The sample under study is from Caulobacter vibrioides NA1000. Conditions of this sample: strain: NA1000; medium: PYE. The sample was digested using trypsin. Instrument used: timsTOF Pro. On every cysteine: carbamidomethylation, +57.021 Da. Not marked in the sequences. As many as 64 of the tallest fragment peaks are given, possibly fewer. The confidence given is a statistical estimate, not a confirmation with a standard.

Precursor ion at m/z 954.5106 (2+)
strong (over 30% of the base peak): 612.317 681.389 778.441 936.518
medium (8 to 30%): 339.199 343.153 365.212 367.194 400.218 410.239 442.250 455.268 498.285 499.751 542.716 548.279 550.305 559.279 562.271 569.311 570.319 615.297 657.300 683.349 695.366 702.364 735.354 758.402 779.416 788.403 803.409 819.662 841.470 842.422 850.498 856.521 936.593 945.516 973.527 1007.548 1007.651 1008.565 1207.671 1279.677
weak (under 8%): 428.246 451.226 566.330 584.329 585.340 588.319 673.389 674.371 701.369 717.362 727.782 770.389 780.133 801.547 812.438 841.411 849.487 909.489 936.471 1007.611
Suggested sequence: LNTVAMASLASAPPPPSGVK 90%
Calculated mass: 1907.0186 Da | Matched intensity: 41% | Source protein: M28 Zn-Peptidase (CCNA_00933, A0A0H3C4Z2) | Residues: 355-374 | Species: Caulobacter vibrioides | Residues the ladder does not order: L1-V4, A5-A7, P15-K20
Ion assignments: 410.239 = b4-H2O, 428.246 = b4, 566.330 = y6-H2O, 584.329 = y6, 612.317 = b6-H2O, 681.389 = y7, 683.349 = b7-H2O, 701.369 = b7, 770.389 = b8-H2O, 778.441 = y8, 788.403 = b8, 849.487 = y9, 936.518 = y10, 945.516 = precursor-H2O^2, 1007.548 = y11, 1207.671 = y13